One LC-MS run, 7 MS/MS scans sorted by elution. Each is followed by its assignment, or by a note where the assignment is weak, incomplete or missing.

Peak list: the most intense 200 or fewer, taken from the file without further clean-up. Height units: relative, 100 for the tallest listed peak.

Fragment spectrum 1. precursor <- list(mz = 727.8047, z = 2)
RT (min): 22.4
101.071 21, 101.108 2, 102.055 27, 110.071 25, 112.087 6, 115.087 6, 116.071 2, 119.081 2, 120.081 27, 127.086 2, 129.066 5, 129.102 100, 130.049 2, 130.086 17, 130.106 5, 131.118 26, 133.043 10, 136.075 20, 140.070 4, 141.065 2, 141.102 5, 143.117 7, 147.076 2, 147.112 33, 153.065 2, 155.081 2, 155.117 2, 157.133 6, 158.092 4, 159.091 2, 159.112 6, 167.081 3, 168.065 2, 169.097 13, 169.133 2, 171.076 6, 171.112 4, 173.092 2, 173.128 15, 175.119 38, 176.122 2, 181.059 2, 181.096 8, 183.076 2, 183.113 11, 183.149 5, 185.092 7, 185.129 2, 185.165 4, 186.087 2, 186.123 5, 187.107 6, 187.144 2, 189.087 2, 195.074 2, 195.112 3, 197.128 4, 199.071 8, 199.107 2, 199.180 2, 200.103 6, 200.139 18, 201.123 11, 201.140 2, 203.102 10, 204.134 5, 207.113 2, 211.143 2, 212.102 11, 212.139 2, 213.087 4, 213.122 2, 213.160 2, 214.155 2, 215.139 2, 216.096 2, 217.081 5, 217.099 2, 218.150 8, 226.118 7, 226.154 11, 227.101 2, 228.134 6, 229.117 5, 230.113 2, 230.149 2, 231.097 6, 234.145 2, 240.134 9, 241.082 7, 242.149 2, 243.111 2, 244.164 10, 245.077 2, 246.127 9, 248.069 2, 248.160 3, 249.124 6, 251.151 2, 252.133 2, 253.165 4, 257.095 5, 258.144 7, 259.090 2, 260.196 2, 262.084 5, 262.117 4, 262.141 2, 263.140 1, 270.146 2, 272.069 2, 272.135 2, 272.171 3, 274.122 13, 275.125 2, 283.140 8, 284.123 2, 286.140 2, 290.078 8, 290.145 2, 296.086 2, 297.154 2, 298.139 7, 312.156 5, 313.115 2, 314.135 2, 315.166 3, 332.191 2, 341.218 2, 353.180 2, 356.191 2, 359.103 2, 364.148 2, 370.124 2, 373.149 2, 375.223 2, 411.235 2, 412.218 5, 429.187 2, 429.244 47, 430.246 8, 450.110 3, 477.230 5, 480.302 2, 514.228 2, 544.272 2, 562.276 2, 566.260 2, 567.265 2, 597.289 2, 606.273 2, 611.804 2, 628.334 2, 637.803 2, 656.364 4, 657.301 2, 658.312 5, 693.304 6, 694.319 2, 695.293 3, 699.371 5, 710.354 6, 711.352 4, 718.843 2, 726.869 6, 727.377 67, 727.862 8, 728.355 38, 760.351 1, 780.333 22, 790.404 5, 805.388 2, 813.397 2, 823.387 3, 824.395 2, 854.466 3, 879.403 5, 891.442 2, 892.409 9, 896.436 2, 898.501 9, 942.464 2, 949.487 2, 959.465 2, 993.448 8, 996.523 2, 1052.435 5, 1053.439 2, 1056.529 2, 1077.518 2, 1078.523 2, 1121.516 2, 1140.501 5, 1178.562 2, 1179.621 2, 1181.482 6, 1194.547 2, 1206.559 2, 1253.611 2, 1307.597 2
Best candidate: LC[+57.0215]EC[+57.0215]SFNDPNAK (0.99)
Bonds covered: 10 of 11
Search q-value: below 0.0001
Source protein: Zinc finger RNA-binding protein (ZFR, Q96KR1)
Organism: Homo sapiens
Fragment annotation: y1 147.112, y2 218.150, y3 332.191, y4 429.244, y5 544.272, y6 658.312, y7 805.388, y8 892.409, y9 1052.435, y10 1181.482, b2 274.122, y1-H2O 129.102, y1-NH3 130.086, y2-H2O 200.139, y2-NH3 201.123, y3-NH3 315.166, y4-H2O 411.235, y4-NH3 412.218, a2 246.127, int PNA 283.140, int C[+57.0215]EC[+57.0215] 450.110, K immonium 101.108, E immonium 102.055, F immonium 120.081, C(cam) immonium 133.043, y1-H2O isotope 130.106, y2-H2O isotope 201.140, b2 isotope 275.125, y4 isotope 430.246, y9 isotope 1053.439

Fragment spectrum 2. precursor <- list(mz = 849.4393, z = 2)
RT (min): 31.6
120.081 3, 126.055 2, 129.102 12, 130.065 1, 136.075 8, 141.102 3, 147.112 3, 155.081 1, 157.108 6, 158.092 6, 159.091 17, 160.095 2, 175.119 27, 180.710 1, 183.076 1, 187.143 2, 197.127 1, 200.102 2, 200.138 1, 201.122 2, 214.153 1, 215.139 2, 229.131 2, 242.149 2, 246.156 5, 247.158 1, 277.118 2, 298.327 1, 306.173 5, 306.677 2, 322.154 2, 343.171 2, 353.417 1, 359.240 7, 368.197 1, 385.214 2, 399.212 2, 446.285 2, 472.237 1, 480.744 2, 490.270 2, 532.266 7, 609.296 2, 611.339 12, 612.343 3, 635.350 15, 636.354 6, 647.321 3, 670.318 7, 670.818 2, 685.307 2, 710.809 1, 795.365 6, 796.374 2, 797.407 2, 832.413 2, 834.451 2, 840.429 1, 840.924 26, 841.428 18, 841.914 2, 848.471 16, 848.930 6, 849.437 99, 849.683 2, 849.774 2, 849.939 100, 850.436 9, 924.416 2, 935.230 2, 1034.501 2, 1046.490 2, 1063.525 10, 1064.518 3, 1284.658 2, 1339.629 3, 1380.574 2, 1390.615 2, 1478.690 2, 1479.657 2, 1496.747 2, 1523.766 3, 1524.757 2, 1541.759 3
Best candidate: RGEAHLAVNDFELAR (0.99)
Bonds covered: 9 of 14
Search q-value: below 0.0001
Source protein: Peptidyl-prolyl cis-trans isomerase FKBP4 (FKBP4, Q02790)
Organism: Homo sapiens
Fragment annotation: y1 175.119, y2 246.156, y3 359.240, y5 635.350, y11 1284.658, y14 1541.759, b3 343.171, b7 2+ 368.197, b8 834.451, b10 1063.525, b10 2+ 532.266, b12 1339.629, b12 2+ 670.318, b14 1523.766, y1-H2O 157.108, y1-NH3 158.092, y2-NH3 229.131, b6-NH3 647.321, b10-NH3 1046.490, precursor-H2O 2+ 840.429, precursor-NH3 2+ 840.924, precursor 2+ 849.437, int FE 277.118, F immonium 120.081, y2 isotope 247.158, y5 isotope 636.354, b12 2+ isotope 670.818, precursor-NH3 2+ isotope 841.428, precursor 2+ isotope 849.939, precursor 2+ 2nd isotope 850.436, b14 isotope 1524.757

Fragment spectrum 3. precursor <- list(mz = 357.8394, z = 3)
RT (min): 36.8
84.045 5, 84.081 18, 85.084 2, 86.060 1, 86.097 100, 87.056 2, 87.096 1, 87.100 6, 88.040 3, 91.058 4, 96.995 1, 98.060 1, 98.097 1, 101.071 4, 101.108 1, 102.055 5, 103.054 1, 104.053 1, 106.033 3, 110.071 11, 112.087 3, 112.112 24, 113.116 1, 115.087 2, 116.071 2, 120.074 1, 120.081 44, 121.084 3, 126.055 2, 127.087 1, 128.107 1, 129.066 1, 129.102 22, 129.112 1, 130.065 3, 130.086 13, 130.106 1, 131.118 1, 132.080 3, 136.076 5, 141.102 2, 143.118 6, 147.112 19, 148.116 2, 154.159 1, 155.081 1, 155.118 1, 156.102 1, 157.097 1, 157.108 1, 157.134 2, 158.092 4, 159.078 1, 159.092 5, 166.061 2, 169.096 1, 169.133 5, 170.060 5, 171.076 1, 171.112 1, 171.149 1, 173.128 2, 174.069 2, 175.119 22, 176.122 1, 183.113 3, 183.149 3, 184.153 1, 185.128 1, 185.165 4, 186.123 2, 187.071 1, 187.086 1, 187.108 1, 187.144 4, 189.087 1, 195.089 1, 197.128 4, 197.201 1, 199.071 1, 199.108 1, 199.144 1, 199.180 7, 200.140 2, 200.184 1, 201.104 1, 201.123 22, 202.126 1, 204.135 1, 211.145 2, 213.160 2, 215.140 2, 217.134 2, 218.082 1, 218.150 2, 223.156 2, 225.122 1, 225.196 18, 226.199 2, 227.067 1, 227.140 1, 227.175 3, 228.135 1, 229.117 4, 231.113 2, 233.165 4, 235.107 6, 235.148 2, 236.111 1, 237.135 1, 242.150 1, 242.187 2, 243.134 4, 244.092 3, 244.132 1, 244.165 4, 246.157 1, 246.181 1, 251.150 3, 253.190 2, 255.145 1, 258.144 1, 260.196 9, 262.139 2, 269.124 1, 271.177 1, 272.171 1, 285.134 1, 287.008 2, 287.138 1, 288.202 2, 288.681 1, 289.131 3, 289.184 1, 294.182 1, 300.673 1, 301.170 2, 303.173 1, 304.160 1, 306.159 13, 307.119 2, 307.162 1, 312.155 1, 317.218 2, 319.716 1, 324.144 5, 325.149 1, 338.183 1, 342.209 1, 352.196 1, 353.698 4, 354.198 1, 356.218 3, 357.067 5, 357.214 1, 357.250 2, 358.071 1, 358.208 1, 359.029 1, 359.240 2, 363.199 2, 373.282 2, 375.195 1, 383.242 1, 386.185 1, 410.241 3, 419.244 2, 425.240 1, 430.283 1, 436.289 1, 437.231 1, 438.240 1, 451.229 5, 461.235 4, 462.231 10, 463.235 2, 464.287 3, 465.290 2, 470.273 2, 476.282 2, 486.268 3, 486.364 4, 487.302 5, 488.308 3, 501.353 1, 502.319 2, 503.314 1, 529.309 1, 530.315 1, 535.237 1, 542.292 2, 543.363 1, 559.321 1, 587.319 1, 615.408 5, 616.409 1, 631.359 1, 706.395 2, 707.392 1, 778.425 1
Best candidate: SAVGFDYQGK (0.60)
Fragment annotation: y1 147.112, y2 204.135, b2 159.078, b3 258.144, b5 462.231, y1-H2O 129.102, y1-NH3 130.086, y2-H2O 186.123, y2-NH3 187.108, Q-NH3 immonium 84.045, K-NH3 immonium 84.081, D immonium 88.040, Q immonium 101.071, K immonium 101.108, F immonium 120.081, Y immonium 136.076, K-NH3 immonium isotope 85.084, F immonium isotope 121.084, y1 isotope 148.116, b5 isotope 463.235

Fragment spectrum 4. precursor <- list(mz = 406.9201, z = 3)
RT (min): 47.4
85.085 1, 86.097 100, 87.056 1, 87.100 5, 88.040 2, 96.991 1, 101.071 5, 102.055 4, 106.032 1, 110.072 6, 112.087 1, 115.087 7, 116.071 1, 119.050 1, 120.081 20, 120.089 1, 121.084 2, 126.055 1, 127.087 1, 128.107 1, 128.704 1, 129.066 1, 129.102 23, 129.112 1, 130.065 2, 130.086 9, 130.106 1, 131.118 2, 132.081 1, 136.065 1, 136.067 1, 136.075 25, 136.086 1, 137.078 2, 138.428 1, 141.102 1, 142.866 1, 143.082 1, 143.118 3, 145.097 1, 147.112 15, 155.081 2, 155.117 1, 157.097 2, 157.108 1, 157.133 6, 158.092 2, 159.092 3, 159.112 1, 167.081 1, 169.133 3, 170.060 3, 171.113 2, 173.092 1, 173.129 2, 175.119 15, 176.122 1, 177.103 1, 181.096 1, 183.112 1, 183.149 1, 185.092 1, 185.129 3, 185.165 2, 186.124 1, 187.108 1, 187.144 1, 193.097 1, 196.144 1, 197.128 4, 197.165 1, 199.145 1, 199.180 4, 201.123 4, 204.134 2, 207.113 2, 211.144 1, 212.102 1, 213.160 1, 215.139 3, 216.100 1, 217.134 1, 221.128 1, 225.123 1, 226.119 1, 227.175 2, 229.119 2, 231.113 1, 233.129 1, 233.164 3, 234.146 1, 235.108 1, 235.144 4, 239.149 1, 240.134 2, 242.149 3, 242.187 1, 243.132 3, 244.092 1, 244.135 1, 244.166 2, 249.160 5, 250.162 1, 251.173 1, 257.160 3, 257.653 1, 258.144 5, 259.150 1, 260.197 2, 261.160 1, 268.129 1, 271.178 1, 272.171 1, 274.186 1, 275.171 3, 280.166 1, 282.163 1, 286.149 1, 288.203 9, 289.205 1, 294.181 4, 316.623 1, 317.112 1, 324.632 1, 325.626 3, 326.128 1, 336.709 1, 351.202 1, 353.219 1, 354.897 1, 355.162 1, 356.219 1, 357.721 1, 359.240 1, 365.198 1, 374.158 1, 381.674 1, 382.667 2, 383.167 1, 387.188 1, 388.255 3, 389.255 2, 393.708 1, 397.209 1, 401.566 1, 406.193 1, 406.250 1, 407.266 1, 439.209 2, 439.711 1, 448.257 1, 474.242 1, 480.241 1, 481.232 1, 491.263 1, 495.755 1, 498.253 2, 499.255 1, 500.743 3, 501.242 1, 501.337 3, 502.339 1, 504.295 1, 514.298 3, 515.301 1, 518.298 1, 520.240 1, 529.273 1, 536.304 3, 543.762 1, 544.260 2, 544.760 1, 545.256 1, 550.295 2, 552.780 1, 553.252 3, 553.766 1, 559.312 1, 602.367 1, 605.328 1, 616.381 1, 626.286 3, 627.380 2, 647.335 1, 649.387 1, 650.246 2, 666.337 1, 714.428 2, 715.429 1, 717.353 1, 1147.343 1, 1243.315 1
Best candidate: LKEFSILLQK (0.80); or LLEKFSLIQK (0.10)
Fragment annotation for the first candidate: y1 147.112, y2 275.171, y3 388.255, y4 501.337, y4 2+ 251.173, b2 242.187, b4 518.298, b5 605.328, y1-H2O 129.102, y1-NH3 130.086, y2-H2O 257.160, y2-NH3 258.144, b3-H2O 353.219, b6-NH3 2+ 351.202, int SI-CO 173.129, int SI-H2O 183.112, int IL-CO 199.180, int SI 201.123, int FS-CO 207.113, int IL 227.175, int FS 235.108, int LQ 242.149, L/I immonium 86.097, Q immonium 101.071, E immonium 102.055, F immonium 120.081, L/I immonium isotope 87.100, F immonium isotope 121.084, y2-NH3 isotope 259.150, y3 isotope 389.255, y4 isotope 502.339

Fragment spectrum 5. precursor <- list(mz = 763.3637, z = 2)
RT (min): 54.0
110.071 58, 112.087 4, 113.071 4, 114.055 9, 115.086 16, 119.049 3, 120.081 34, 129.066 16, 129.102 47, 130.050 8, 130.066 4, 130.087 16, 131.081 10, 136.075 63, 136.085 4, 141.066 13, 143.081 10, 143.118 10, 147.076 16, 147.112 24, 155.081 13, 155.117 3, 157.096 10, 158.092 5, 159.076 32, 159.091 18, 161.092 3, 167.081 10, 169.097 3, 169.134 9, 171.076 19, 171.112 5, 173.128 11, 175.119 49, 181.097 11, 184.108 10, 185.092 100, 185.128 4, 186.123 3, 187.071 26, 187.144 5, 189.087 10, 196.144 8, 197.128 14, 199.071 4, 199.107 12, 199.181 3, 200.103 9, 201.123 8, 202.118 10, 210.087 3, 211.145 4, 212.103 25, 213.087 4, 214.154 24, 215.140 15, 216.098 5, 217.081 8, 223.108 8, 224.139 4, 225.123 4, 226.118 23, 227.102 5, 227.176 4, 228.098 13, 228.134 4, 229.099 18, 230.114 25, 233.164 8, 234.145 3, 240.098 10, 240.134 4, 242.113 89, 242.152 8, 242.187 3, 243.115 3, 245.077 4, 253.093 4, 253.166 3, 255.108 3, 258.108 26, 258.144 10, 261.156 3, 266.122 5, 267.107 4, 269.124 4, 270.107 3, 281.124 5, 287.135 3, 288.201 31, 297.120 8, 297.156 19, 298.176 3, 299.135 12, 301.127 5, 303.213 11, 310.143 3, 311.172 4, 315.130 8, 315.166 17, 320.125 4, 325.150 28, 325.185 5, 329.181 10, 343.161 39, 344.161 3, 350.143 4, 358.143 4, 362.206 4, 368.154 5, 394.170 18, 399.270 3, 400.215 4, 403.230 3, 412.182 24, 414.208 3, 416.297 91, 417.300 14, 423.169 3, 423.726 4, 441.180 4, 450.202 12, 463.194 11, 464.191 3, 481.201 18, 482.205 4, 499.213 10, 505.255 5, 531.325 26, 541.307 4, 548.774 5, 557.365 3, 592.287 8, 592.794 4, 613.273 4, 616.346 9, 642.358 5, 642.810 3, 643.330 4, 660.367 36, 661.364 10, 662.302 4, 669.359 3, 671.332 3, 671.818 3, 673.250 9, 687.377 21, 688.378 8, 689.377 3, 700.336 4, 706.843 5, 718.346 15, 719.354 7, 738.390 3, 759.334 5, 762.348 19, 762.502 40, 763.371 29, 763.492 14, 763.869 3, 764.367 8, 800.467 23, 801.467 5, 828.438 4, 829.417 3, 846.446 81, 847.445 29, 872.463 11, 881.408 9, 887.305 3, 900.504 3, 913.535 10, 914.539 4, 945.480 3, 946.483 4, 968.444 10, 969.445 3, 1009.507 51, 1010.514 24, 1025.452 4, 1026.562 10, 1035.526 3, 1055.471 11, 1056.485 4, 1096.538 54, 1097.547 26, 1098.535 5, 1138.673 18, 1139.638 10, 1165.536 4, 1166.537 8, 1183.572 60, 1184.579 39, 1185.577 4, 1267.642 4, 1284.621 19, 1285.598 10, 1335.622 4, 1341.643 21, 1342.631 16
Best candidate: [+42.0106]-AAGTSSYWEDLRK (0.90)
Bonds covered: 12 of 12
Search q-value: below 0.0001
Source protein: Golgi SNAP receptor complex member 1 (GOSR1, O95249)
Organism: Homo sapiens
Fragment annotation: y1 147.112, y2 303.213, y3 416.297, y4 531.325, y5 660.367, y6 846.446, y6 2+ 423.726, y7 1009.507, y7 2+ 505.255, y8 1096.538, y8 2+ 548.774, y9 1183.572, y9 2+ 592.287, y10 1284.621, y10 2+ 642.810, y11 1341.643, y12 2+ 706.843, b1 114.055, b2 185.092, b3 242.113, b4 343.161, y1-H2O 129.102, y1-NH3 130.087, y3-NH3 399.270, y5-H2O 642.358, y6-H2O 828.438, y6-NH3 829.417, y9-NH3 1166.537, b2-H2O 167.081, b4-H2O 325.150, b5-H2O 412.182, b6-H2O 499.213, a2 157.096, a4 315.166, precursor 2+ 763.371, int AG 129.066, int GT-CO 131.081, int GT-H2O 141.066, int GT 159.076, int TS-CO 161.092, int TS-H2O 171.076, int TS 189.087, int AGT-H2O 212.103, int ED-CO 217.081, int AGT 230.114, int ED 245.077, R-NH3 immonium 112.087, Y immonium 136.075, W immonium 159.091, b3 isotope 243.115, b4 isotope 344.161, y3 isotope 417.300, y9 2+ isotope 592.794, precursor 2+ isotope 763.869, y6 isotope 847.445, y7 isotope 1010.514, y8 isotope 1097.547, y9 isotope 1184.579, y9 2nd isotope 1185.577

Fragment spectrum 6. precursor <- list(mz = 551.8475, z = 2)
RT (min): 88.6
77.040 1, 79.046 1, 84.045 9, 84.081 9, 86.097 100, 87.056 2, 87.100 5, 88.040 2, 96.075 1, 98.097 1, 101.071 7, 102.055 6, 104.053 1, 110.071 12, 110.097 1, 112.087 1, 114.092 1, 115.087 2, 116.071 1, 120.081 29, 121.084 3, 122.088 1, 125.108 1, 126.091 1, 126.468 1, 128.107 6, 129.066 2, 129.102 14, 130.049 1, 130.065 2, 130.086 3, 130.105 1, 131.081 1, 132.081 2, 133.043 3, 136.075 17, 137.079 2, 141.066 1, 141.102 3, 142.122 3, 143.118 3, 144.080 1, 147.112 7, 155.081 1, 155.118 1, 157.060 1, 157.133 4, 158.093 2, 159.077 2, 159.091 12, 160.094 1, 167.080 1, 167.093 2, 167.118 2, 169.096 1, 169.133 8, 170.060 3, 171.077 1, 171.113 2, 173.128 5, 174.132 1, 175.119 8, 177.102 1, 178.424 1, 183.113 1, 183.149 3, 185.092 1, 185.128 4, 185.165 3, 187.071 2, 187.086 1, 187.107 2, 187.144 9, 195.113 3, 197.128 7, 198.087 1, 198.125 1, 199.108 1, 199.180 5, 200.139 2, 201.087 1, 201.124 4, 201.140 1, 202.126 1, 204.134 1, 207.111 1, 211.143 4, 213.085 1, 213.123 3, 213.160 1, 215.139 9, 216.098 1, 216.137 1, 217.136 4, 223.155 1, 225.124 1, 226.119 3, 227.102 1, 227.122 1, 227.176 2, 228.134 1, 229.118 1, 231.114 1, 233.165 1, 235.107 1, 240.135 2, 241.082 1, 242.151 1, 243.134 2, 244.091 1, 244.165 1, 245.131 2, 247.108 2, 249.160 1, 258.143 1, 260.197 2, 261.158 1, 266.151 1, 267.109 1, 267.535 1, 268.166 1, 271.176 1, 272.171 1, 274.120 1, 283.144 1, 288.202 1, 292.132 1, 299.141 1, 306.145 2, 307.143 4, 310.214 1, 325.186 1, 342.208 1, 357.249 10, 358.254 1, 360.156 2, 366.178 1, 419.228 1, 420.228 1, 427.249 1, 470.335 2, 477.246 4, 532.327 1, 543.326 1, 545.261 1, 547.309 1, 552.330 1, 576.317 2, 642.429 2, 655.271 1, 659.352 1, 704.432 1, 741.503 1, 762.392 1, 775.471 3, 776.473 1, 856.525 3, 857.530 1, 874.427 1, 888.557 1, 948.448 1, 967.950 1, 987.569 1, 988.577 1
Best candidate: ITIAAYLPLK (0.99)
Bonds covered: 7 of 9
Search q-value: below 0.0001
Source protein: Nuclear pore membrane glycoprotein 210 (NUP210, Q8TEM1)
Organism: Homo sapiens
Fragment annotation: y1 147.112, y2 260.197, y3 357.249, y4 470.335, y6 704.432, y7 775.471, y8 888.557, b2 215.139, y1-H2O 129.102, y1-NH3 130.086, b2-H2O 197.128, b3-H2O 310.214, a2 187.144, int IA-CO 157.133, int LP-CO 183.149, int IA 185.128, int AY-CO 207.111, int LP 211.143, int AY 235.107, int AAY 306.145, int IAAY 419.228, K-NH3 immonium 84.081, L/I immonium 86.097, Y immonium 136.075, L/I immonium isotope 87.100, Y immonium isotope 137.079, y3 isotope 358.254, y7 isotope 776.473

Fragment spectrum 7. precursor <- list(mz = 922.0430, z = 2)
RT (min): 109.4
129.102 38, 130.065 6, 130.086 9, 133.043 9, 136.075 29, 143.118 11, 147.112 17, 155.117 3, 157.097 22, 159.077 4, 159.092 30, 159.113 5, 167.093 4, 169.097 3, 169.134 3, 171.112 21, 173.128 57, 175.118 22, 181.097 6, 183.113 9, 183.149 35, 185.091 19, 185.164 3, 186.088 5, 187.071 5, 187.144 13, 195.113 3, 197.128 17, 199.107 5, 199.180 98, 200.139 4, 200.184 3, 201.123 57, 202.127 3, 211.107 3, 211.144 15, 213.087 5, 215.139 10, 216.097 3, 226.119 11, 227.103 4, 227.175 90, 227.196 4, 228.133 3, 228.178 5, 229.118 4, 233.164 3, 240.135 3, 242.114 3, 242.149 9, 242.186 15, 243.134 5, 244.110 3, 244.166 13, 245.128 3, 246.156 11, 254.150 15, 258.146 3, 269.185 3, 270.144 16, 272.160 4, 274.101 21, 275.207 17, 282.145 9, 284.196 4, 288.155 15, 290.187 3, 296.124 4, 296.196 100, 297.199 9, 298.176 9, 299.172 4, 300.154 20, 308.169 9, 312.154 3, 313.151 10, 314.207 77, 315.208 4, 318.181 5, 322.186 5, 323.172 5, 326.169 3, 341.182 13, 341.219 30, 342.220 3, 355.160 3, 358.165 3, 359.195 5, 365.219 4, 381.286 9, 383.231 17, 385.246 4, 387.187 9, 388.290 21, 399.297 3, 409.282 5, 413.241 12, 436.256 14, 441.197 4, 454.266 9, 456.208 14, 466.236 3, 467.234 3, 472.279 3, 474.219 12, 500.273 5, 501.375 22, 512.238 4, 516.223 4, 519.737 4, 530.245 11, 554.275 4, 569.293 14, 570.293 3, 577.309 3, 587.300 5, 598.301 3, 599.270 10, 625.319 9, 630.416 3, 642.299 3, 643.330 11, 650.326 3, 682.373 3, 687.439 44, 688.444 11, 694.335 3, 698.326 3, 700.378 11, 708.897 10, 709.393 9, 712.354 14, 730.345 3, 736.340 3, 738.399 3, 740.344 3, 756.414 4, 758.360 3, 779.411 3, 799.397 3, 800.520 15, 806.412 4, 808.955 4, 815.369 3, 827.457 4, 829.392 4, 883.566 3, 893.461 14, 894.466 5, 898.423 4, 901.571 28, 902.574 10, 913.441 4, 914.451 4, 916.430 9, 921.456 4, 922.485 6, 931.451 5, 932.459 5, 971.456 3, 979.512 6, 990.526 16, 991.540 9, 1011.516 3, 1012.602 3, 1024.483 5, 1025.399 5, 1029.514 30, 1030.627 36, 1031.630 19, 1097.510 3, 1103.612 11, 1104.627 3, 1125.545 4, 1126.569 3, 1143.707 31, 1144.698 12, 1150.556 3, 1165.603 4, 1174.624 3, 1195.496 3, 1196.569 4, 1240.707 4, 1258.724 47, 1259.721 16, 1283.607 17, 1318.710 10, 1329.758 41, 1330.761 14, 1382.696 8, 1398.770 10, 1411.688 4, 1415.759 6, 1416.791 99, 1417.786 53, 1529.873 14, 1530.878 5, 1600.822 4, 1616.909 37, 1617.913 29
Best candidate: ILSISADIETIGEILKK (0.99)
Bonds covered: 14 of 16
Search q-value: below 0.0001
Source protein: Heterogeneous nuclear ribonucleoprotein K (HNRNPK, P61978)
Organism: Homo sapiens
Fragment annotation: y1 147.112, y2 275.207, y3 388.290, y4 501.375, y5 630.416, y6 687.439, y7 800.520, y8 901.571, y11 1258.724, y12 1329.758, y13 1416.791, y13 2+ 708.897, y14 1529.873, y15 1616.909, y15 2+ 808.955, b2 227.175, b3 314.207, b7 700.378, y1-H2O 129.102, y1-NH3 130.086, y8-H2O 883.566, y9-H2O 1012.602, y11-H2O 1240.707, y13-H2O 1398.770, b3-H2O 296.196, b4-H2O 409.282, b7-H2O 682.373, a2 199.180, int IG-CO 143.118, int SA 159.077, int IG 171.112, int LS-CO 173.128, int LS-H2O 183.113, int AD 187.071, int TI-CO 187.144, int TI-H2O 197.128, int LS 201.123, int TI 215.139, int DI 229.118, int LK 242.186, int IE 243.134, int ISA-H2O 254.150, int SIS-H2O 270.144, int ISA 272.160, int SAD 274.101, int SIS 288.155, int ADI 300.154, int ISAD 387.187, int IGEI 413.241, a2 isotope 200.184, int LS isotope 202.127, b2 isotope 228.178, b3-H2O isotope 297.199, b3 isotope 315.208, y6 isotope 688.444, y13 2+ isotope 709.393, y8 isotope 902.574, y11 isotope 1259.721, y12 isotope 1330.761, y13 isotope 1417.786, y14 isotope 1530.878, y15 isotope 1617.913

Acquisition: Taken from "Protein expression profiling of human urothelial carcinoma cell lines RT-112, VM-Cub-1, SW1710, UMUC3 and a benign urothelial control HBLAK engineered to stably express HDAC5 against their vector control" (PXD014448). This one is from Homo sapiens. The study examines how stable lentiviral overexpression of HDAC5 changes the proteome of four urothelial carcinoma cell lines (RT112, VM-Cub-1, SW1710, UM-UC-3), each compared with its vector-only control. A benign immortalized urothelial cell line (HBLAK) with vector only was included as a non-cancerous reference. Peptides were produced with trypsin as the protease. Instrument = Q Exactive; fragmentation = HCD.